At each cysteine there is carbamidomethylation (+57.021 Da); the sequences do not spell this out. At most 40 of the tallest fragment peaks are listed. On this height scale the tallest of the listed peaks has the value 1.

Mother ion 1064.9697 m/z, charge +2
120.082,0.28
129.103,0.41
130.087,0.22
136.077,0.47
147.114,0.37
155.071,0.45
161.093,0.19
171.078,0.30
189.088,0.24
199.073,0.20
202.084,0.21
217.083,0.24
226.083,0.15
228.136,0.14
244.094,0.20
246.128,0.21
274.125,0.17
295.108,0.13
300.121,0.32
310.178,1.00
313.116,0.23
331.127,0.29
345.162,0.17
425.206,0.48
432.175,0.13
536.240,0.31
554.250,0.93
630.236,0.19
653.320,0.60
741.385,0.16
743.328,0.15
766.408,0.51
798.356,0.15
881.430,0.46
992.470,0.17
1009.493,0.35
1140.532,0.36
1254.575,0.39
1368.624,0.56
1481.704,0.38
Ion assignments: y1 (147.11), y2 (310.18), y3 (425.21), y4 (554.25), y5 (653.32), y6 (766.41), y7 (881.43), y8 (1009.49), y9 (1140.53), y10 (1254.58), y11 (1368.62), y12 (1481.70), b2 (189.09), y1-H2O (129.10), y1-NH3 (130.09), y4-H2O (536.24), y8-NH3 (992.47), b2-H2O (171.08), b3-NH3 (300.12), b6-NH3 (630.24), b7-NH3 (743.33), a2 (161.09), internal SE-H2O (199.07), internal NS (202.08), internal SE (217.08), internal LN (228.14), internal QD (244.09), internal NSE-H2O (313.12), internal NSE (331.13), Y immonium (136.08)
Proposed peptide: TSQNSELNNMQDLVEDYK at M+1 (0.90)
Modifications: none
Formula: C87H138N24O36S
Theoretical neutral mass: 2126.9426 Da
Matched intensity: 84%
Neutral mass: 2127.925 Da (M+1 peak)

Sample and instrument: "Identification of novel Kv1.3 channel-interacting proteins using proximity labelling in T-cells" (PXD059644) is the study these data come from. Sample: Homo sapiens. Sample conditions: strain: Jurkat clone E6-1; material: cells; medium: RPMI-1640 with 10% FBS. Proteins were digested with trypsin. Instrument | Q Exactive. Multiply charged fragments may be listed at their singly charged m/z, since the data were charge-deconvoluted.